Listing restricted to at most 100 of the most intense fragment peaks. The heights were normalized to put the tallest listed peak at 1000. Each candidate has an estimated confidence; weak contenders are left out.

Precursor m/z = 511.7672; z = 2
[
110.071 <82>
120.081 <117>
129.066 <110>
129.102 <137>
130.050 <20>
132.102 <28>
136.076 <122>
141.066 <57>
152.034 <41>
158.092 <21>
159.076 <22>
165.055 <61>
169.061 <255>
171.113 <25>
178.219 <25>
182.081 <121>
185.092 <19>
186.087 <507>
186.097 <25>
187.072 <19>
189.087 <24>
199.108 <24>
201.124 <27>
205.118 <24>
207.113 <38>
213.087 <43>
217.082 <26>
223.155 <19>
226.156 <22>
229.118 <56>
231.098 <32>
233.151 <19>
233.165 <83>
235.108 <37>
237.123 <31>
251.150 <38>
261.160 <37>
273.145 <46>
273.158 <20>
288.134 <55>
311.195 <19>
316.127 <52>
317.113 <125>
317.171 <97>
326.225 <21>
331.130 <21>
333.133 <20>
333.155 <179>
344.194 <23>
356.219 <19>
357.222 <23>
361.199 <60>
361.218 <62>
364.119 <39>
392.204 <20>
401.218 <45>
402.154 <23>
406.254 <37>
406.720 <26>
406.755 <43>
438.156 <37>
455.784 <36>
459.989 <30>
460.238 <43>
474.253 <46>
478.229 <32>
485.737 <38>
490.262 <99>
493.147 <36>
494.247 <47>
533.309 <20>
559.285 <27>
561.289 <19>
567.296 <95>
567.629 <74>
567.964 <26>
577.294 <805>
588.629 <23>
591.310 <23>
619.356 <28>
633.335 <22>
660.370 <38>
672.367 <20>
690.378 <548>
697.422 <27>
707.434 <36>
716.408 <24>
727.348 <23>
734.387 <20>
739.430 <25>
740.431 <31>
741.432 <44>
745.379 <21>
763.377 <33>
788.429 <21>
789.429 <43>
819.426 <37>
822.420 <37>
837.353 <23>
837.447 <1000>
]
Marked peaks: 205.118 -> y_2, 361.218 -> y_3, 490.262 -> y_4, 577.294 -> y_5, 690.378 -> y_6, 837.447 -> y_7, 186.087 -> b_2, 333.155 -> b_3, 344.194 -> y_3-NH3, 237.123 -> y_4-NH3^2+, 559.285 -> y_5-H2O, 672.367 -> y_6-H2O, 474.253 -> y_8-H2O^2+, 169.061 -> b_2-NH3, 316.127 -> b_3-NH3, 158.092 -> a_2, 189.087 -> internal SE-CO, 201.124 -> internal LS, 217.082 -> internal SE, 233.165 -> internal FL-CO, 261.160 -> internal FL, 120.081 -> Imm-F
Interpretation: GQFLSERSV
Confidence in the match: very strong
Chemical formula: C44H71N13O15; Calculated mass: 1021.5193 Da; Mass error: +0.6 ppm; Intensity explained: 56%; Bond coverage: 6 of 8; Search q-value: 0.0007; Source protein: 1-phosphatidylinositol 4,5-bisphosphate phosphodiesterase beta-2 (PLCB2, Q00722); Observed mass: 1021.520 Da; Stretches of unproven order: G1-Q2, S8-V9

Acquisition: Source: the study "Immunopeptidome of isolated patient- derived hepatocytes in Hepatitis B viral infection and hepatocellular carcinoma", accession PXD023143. The sample comes from Homo sapiens. Experimental condition: extract: HLA-I bound peptides (immunoprecipitation). Undigested sample; no protease applied. Instrument and fragmentation method: Orbitrap Fusion Lumos, HCD.